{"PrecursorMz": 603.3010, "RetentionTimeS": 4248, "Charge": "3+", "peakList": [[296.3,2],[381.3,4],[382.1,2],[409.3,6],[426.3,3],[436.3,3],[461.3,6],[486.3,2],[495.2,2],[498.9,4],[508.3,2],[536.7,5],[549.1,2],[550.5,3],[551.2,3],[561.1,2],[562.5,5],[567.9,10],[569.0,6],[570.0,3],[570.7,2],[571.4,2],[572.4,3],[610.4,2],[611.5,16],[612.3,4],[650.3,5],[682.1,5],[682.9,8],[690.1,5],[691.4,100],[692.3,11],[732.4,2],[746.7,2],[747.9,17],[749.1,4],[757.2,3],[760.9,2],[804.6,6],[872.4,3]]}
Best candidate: EALIC(cam)PTC(cam)NVTIHNR(+10) (prob. 99%)
Mods: carbamidomethylation on C5, carbamidomethylation on C8 and a heavy SILAC label on R15
Precursor mass error: +3.7 ppm
Share of listed intensity explained: 55%
Cleavages seen: 6 of 14
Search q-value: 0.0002
Protein match: Rho guanine nucleotide exchange factor 2 (ARHGEF2, Q92974)
Protein's organism: Homo sapiens
Precursor neutral mass: 1806.881 Da
Fragment matches: y3+ = 436.3, y5+ = 650.3, y10++ = 611.5, y11++ = 691.4, y12++ = 747.9, y13++ = 804.6, b4-H2O+ = 409.3

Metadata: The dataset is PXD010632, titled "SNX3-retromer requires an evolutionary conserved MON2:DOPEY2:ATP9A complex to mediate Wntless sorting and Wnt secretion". The sample under study is from Homo sapiens. The sample: strain: RPE-1; material: cell lysate; extract: GFP nanotrap immunoprecipitation; silac channels: GFP (light), GFP-SNX3 (medium), GFP-SNX12 (heavy). The digesting enzyme was trypsin. The fragmentation method was CID, and the measurements were made on LTQ Orbitrap Velos. Fragments were measured at unit resolution, so match them within 0.5 m/z.